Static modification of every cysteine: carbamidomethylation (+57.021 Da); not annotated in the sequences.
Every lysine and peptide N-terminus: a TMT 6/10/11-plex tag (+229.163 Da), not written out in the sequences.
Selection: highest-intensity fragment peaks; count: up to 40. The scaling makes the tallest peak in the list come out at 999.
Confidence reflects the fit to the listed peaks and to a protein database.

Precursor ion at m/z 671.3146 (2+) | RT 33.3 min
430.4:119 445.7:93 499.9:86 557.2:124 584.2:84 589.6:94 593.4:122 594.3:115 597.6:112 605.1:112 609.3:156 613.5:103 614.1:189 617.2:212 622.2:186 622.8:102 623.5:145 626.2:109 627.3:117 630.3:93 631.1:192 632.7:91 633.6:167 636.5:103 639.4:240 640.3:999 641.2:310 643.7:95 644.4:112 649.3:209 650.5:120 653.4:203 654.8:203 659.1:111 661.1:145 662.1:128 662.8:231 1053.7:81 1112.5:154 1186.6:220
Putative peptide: AECHYYNR
Estimated probability: 90%
Competing matches: none in contention
Monoisotopic mass: 1340.6135 Da
Mass error: +0.9 ppm
Intensity explained: 2%
Protein match: dihydropyrimidine dehydrogenase (NADP(+)) (PAPYR_2780, A0ABQ8UP25)
Organism: Paratrimastix pyriformis
Order taken from the database: A1-E2, C3-R8
Assigned peaks: 430.4 (b2)

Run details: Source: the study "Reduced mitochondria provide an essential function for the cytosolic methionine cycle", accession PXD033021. Taxonomy: Paratrimastix pyriformis. The sample: material: cells; tmt channels: differential centrifugation subcellular fractions (LOPIT). Enzymatic digestion was performed using trypsin. Fragment spectra were generated by CID and measured on Orbitrap Fusion. MS2 resolution: low (0.5 m/z tolerance).